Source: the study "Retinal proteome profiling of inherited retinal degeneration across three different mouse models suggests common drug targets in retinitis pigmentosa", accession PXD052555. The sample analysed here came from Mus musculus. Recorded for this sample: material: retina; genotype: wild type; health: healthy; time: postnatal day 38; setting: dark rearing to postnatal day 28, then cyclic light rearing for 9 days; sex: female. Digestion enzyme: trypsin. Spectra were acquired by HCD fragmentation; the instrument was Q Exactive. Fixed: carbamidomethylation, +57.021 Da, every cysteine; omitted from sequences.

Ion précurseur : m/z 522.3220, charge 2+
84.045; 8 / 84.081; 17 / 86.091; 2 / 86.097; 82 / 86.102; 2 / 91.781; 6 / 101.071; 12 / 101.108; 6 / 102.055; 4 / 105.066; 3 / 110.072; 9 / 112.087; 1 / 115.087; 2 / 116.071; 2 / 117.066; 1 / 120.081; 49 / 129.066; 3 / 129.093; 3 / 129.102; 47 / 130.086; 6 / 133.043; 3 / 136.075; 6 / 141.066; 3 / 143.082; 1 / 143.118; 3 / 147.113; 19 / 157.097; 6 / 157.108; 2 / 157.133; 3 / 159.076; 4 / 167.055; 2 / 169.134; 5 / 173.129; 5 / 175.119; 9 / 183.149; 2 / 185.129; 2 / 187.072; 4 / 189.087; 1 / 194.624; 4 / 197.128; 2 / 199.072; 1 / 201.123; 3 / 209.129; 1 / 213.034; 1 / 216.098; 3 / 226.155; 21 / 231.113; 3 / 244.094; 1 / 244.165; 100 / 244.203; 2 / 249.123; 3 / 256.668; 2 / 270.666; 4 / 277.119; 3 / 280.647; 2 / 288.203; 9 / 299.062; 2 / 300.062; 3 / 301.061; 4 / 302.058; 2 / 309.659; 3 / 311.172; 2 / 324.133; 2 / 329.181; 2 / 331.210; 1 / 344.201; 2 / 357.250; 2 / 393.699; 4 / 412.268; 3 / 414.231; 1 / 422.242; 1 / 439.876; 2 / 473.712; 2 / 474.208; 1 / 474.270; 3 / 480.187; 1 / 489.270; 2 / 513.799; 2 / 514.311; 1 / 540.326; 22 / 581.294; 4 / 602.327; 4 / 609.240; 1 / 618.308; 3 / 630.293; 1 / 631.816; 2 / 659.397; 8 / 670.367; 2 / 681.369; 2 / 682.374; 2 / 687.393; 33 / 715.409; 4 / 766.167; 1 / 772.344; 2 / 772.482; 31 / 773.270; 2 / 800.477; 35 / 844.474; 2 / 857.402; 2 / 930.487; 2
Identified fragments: y1 = 147.113; y2 = 244.165; y3 = 357.250; b4 = 412.268; b5 = 540.326; b5(2+) = 270.666; b6 = 687.393; b6(2+) = 344.201; b7 = 800.477; y1-18 = 129.102; y1-17 = 130.086; y2-18 = 226.155; b6-17 = 670.367; a6 = 659.397; a7 = 772.482; internal AA-28 = 115.087; internal AA = 143.082; internal LA-28 = 157.133; internal LA = 185.129; immonium Q-17 = 84.045; immonium K-17 = 84.081; immonium L/I = 86.097; immonium Q = 101.071; immonium K = 101.108; immonium R-17 = 112.087; immonium F = 120.081
Best candidate: RLAAQFIPK
Match confidence: 0.99
PTMs: none | Formula: C49H82N14O11 | Theoretical neutral mass: 1042.6287 Da | Precursor mass error: +0.7 ppm | Intensity explained: 72% | Backbone bonds with an ion: 5 of 8 | Order not shown by the fragments: R1-A4